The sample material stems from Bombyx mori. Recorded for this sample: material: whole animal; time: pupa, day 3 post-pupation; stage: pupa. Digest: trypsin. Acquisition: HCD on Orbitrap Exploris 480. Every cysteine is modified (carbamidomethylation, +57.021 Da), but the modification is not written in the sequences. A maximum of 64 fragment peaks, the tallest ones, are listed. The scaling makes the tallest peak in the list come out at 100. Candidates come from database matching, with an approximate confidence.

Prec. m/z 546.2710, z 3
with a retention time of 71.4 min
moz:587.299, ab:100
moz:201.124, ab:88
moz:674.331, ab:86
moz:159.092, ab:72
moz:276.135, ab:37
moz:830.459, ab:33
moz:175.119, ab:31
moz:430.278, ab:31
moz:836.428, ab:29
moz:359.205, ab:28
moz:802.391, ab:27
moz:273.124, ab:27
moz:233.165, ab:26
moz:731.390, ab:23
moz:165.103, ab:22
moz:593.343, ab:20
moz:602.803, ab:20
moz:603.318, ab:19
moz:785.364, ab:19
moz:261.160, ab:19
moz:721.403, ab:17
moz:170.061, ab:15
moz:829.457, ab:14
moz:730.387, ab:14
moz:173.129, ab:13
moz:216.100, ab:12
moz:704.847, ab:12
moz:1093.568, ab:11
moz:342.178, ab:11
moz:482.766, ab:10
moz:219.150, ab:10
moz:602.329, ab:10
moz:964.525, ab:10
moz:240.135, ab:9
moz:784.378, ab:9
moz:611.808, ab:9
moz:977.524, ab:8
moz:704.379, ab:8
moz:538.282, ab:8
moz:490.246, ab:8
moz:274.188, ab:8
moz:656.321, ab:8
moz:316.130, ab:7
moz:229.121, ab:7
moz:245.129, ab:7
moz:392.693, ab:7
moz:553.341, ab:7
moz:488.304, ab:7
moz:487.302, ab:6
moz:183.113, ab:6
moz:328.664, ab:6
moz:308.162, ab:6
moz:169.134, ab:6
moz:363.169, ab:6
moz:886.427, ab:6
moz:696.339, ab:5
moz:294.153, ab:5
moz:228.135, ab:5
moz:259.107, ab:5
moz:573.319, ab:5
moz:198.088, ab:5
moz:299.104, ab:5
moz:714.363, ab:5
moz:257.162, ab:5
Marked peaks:
175.119 → y1 +R
274.188 → y2 +V
430.278 → y4 +GV
593.343 → y5 +Y
721.403 → y6 +Q
836.428 → y7 +D
964.525 → y8 +K
482.766 → y8^2+
1093.568 → y9 +E
611.808 → y10^2+ +E
704.847 → y11^2+ +W
229.121 → b2 +DL
257.162 → y2-NH3
704.379 → y6-NH3
538.282 → y9-H2O^2+
602.803 → y10-H2O^2+
696.339 → y11-NH3^2+
201.124 → a2
159.092 → W immonium
Possible peptides: {"DLWEEKDQYGVVR": "firm"}
Mods: none; Monoisotopic mass: 1635.7893 Da; Taxon: Bombyx mori; Observed mass: 1635.791 Da
Looks chimeric with: LFVQDLQAR/2 at m/z 545.31, with b2 261.160, y4 487.302, y5 602.329, b5 603.318, y6 730.387, y7 829.457